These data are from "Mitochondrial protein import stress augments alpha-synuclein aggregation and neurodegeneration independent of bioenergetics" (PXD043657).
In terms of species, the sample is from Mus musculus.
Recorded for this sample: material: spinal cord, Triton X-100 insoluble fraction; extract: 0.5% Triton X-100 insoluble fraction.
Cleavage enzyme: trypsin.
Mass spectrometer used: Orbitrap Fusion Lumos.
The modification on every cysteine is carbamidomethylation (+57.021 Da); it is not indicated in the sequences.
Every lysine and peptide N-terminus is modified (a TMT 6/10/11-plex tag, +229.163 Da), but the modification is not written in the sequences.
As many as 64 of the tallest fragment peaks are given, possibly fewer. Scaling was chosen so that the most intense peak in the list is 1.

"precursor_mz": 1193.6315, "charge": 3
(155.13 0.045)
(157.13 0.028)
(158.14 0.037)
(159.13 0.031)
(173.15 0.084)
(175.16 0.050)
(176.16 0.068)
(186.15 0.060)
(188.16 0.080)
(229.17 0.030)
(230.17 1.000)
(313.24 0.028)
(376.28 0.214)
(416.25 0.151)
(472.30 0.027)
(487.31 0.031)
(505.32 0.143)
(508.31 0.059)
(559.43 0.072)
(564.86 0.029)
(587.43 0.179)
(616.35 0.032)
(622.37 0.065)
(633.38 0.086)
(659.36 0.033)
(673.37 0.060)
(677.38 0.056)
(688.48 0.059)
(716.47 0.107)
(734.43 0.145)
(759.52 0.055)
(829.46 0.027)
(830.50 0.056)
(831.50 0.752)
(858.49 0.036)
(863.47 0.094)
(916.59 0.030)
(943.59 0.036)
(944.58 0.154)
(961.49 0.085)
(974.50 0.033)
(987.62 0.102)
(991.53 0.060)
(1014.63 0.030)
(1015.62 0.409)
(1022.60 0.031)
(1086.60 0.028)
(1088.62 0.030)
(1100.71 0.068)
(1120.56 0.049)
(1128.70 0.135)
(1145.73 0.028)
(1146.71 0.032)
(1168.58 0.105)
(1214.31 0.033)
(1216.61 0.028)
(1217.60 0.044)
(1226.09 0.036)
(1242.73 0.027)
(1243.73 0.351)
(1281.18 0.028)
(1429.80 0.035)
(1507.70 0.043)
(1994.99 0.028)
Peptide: KEDIAIN(+0.98)GEVEGKEEEEQETQEK (99%)
Calculated mass: 3577.8658 Da
Precursor error: +1.9 ppm
Source protein: Neurofilament medium polypeptide (Nefm, P08553)
Position in protein: 729-751
Taxon: Mus musculus
Measured neutral mass: 3577.873 Da
Order not fixed by the main ion series: G8-E9, V10-E11, G12-K13
Fragment matches: 230.17 is whole tag, 376.28 is y1, 416.25 is b3^2, 487.31 is y2-H2O, 505.32 is y2, 508.31 is b5^2, 559.43 is a1, 564.86 is b6^2, 587.43 is b1, 616.35 is y3-NH3, 622.37 is b7^2, 633.38 is y3, 673.37 is internal EGKE, 688.48 is a2, 716.47 is b2, 734.43 is y4, 829.46 is b11^2, 831.50 is b3, 863.47 is y5, 916.59 is a4, 944.58 is b4, 961.49 is y12^2, 974.50 is y6-NH3, 987.62 is a5, 991.53 is y6, 1015.62 is b5, 1100.71 is a6, 1120.56 is y7, 1128.70 is b6, 1168.58 is y16^2, 1226.09 is y17^2, 1243.73 is b7, 1429.80 is b9, 1507.70 is y10